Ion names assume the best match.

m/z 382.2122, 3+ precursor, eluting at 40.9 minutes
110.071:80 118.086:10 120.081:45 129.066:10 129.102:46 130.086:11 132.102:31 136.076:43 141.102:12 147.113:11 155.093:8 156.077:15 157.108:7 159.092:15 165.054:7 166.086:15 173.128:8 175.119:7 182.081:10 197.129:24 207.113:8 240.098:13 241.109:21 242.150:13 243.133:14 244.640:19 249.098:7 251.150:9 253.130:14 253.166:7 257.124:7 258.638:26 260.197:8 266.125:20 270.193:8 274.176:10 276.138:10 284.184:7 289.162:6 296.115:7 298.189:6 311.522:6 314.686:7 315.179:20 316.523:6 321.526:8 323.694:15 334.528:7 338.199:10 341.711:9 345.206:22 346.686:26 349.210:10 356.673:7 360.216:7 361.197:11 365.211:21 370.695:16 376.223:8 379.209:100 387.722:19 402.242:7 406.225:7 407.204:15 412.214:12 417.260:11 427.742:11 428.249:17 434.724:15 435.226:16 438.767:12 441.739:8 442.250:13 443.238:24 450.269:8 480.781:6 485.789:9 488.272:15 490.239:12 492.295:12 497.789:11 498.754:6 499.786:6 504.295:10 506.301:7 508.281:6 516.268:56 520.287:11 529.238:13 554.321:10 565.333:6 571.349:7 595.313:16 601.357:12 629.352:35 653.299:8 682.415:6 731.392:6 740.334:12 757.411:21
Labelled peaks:
imm. H 110.07
y1 132.10
y2-H2O 242.15
y2-NH3 243.13
b2-NH3 249.10
b4^2+ 258.64
b2 266.13
b5^2+ 315.18
b3-H2O 361.20
b6-NH3^2+ 370.70
b3 379.21
b7-NH3^2+ 434.72
b7-NH3^2+ M+1 435.23
b7^2+ 443.24
a4 488.27
int(QLHL) 492.30
b8-NH3^2+ 498.75
b4 516.27
a5 601.36
b5 629.35
b6 757.41
What it could be: {"HQLHLQQQL": "99%"}
Mods: none
Calculated mass: 1143.6149 Da
Matched intensity: 37%
Bonds covered: 7 of 8
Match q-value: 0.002
From protein: Immediate early response gene 5-like protein (IER5L, Q5T953)
Protein positions: 118-126
Protein's organism: Homo sapiens

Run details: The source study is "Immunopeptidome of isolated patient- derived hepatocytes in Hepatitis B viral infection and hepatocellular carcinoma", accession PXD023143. Organism: Homo sapiens. Conditions of this sample: extract: HLA-I bound peptides (immunoprecipitation). Protease: none. Instrument used: Orbitrap Fusion Lumos. Fragmentation used: HCD.